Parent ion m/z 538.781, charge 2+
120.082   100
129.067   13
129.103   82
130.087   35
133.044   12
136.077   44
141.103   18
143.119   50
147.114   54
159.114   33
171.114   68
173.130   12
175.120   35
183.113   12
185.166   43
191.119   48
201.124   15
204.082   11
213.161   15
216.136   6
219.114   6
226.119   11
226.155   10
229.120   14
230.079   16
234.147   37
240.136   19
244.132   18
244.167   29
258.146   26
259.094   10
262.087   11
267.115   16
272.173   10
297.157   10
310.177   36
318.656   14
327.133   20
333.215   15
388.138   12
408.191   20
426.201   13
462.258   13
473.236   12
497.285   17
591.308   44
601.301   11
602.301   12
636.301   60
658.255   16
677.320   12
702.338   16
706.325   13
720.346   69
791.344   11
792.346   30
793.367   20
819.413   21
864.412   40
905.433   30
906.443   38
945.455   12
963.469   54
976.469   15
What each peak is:
ion	m/z
y1-18	129.103
y1-17	130.087
a2	143.119
y1	147.114
b2	171.114
y2-18	216.136
internal-GSV-18	226.119
y2	234.147
b3-18	240.136
internal-GSV	244.132
b3	258.146
y3	333.215
internal-EEE	388.138
y4	462.258
y9-18(2+)	473.236
y5	591.308
y6-18	702.338
y6	720.346
y7	819.413
y8	906.443
y9-18	945.455
y9	963.469
Assignment: LGSVEEEVSK
Conf.: 0.99
Modifications: none
Molecular formula: C45H77N11O19
Theoretical neutral mass: 1075.5397 Da
Explained intensity: 43%
Bonds covered: 9 of 9
Measured neutral mass: 1075.547 Da
Residues the ladder does not order: none

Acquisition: The sample was taken from Arabidopsis thaliana. Experimental condition: strain: Col-0; genotype: wild type; material: seedlings (cotyledons); treatment: lincomycin; time: 6 days after sowing; extract: soluble protein fraction. The digestion used trypsin. Instrument of acquisition: Q Exactive.